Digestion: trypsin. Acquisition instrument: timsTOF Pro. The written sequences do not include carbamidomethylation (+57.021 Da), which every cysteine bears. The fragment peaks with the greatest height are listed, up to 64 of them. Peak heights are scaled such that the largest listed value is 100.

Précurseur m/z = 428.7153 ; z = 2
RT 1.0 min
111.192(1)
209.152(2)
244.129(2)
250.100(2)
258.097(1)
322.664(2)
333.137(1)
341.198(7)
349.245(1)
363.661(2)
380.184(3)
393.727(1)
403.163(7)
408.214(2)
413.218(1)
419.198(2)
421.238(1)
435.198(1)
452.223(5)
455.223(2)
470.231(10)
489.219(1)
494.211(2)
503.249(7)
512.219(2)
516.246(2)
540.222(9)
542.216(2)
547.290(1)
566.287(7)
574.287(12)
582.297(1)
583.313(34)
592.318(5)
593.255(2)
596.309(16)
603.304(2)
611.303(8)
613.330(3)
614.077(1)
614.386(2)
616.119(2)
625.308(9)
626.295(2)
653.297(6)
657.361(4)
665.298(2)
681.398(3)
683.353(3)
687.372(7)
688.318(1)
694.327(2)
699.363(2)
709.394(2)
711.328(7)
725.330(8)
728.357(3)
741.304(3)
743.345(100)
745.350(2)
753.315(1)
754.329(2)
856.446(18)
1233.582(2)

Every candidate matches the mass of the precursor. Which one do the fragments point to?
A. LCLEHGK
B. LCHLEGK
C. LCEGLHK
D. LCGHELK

Option A: LCLEHGK. Ion types: b and y; matched: 6 for A, 3 for B, 3 for C and 2 for D.

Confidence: 95%
Interpreted peaks: y3 at 341.198, y6-17^2 at 363.661, internal-CLE at 403.163, y4-18 at 452.223, y4 at 470.231, b4 at 516.246, internal-CLEH at 540.222, y5-17 at 566.287, y5 at 583.313, a5 at 625.308, b5 at 653.297, y6-18 at 725.330, y6 at 743.345